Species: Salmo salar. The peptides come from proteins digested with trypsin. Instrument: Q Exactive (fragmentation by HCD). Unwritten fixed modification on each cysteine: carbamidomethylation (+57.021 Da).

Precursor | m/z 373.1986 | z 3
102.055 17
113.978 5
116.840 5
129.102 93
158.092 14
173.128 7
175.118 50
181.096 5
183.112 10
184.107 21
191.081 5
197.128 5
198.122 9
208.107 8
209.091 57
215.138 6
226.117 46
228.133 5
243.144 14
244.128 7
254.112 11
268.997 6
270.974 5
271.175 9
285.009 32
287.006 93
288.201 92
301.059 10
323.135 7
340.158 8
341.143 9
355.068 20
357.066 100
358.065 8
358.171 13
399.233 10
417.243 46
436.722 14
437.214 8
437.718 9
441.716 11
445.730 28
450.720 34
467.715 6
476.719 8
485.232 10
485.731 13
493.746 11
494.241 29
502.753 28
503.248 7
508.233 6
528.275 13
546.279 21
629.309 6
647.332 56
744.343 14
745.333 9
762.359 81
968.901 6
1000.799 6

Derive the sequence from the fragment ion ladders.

The precursor ion (m/z 373.1986, charge 3+) has a neutral mass of 1116.574 Da.

y-ion ladder, read starting at the C-terminus, from H2O plus a proton (19.018):
y1 175.118: +156.100 = R
y2 288.201: +113.083 = L/I
y3 417.243: +129.042 = E
y4 546.279: +129.036 = E
y5 647.332: +101.053 = T
y6 762.359: +115.027 = D
Difference between MH+ and the last y ion: 355.22 = an unread stretch

The steps fix (355.22 Da)DTEELR, where a mass stands for residues that they leave open. L = Leu or Ile.

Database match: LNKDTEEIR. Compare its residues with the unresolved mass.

Gap 355.22 -> LNK (355.222)
The peptide's calculated mass is 1116.578 Da.

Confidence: 0.99
Marked peaks: 288.201 -> y(2), 762.359 -> y(6), 647.332 -> y(5), 175.118 -> y(1), 417.243 -> y(3), 494.241 -> y(8)-NH3(2+), 502.753 -> y(8)(2+), 445.730 -> y(7)(2+), 546.279 -> y(4), 102.055 -> immonium E, 436.722 -> y(7)-H2O(2+), 744.343 -> y(6)-H2O, 243.144 -> internal-NK, 158.092 -> y(1)-NH3, 358.171 -> internal-NKD, 528.275 -> y(4)-H2O, 493.746 -> y(8)-H2O(2+), 399.233 -> y(3)-H2O, 271.175 -> y(2)-NH3, 745.333 -> y(6)-NH3, 437.214 -> y(7)-NH3(2+), 244.128 -> internal-KD, 228.133 -> b(2)